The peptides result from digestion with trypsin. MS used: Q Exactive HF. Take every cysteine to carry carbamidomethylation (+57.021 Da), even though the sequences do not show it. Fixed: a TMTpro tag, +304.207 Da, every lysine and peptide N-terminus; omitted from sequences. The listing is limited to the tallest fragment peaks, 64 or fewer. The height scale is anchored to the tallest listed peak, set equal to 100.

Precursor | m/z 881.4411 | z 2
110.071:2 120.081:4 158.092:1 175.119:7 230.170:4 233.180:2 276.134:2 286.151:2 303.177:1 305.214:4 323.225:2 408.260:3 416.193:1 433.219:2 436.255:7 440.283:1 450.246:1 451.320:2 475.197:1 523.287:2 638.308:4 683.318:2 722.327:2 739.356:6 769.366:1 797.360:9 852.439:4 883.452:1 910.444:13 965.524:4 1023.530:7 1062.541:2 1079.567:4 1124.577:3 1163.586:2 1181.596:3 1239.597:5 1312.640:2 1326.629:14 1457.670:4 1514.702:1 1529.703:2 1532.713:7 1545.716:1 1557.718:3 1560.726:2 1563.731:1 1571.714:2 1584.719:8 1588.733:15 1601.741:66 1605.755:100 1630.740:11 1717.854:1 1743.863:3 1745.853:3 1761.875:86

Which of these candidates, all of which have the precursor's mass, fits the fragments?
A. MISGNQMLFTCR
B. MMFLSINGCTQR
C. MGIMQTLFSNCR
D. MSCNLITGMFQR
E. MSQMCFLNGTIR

The answer is D.

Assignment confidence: 99%
Marked peaks: precursor 1761.88, y11 1326.63, b5 910.44, b4 797.36, b1 436.26, y1 175.12, b6 1023.53, y6 739.36, y10 1239.60, y7 852.44, imm. F 120.08, whole tag 305.21, y9 1079.57, y5 638.31, y8 965.52, a1 408.26, b8 1181.60, b7 1124.58, b8-18 1163.59, b2 523.29, y2-17 286.15, b9 1312.64, y3-17 433.22, y9-17 1062.54, b3 683.32, y6-17 722.33, y3 450.25, internal SCNL 475.20, y2 303.18, a4 769.37, y1-17 158.09